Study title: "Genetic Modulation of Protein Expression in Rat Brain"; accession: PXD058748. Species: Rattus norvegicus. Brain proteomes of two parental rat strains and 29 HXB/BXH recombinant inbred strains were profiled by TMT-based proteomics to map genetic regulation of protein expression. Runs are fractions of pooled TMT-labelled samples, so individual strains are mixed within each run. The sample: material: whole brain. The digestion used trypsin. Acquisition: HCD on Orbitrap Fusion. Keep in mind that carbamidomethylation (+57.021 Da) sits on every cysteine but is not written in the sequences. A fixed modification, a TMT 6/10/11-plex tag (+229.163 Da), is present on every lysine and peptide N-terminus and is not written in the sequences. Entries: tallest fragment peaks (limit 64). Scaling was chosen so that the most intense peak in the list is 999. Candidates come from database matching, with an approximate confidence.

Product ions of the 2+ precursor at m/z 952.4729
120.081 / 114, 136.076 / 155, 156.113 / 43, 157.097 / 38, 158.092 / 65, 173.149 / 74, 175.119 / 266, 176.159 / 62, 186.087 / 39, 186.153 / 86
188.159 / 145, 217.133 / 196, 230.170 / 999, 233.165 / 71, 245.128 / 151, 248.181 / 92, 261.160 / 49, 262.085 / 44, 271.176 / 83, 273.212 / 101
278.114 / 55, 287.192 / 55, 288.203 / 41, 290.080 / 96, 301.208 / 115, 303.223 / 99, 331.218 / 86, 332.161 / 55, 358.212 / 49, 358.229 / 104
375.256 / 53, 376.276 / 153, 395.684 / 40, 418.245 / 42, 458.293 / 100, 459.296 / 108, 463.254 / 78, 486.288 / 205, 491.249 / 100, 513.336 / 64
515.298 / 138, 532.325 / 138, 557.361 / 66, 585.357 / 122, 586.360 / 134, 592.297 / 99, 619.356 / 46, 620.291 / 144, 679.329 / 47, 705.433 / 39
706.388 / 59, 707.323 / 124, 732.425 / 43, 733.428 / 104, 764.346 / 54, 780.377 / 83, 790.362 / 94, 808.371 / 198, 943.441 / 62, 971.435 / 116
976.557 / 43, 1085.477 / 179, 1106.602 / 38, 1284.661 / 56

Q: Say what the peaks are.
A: 175.119: y1 +R | 288.203: y2 +L | 532.325: y4 +PF | 619.356: y5 +S | 706.388: y6 +S | 1284.661: y11 | 331.218: b1 +T | 491.249: b2 +C | 620.291: b3 +E | 707.323: b4 +S | 808.371: b5 +T | 971.435: b6 +Y | 1085.477: b7 +N | 158.092: y1-NH3 | 271.176: y2-NH3 | 418.245: y3-NH3 | 515.298: y4-NH3 | 790.362: b5-H2O | 303.223: a1 | 463.254: a2 | 592.297: a3 | 679.329: a4 | 780.377: a5 | 943.441: a6 | 332.161: int. SPF | 358.212: int. PFL | 120.081: imm(F) | 136.076: imm(Y) | 230.170: whole tag

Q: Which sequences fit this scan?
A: TCESTYNLSSPFLR
Reliability: secure, 99%
Other candidates: -

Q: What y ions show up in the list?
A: y1, y2, y4, y5, y6 and y11.

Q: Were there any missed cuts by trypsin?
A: No missed sites.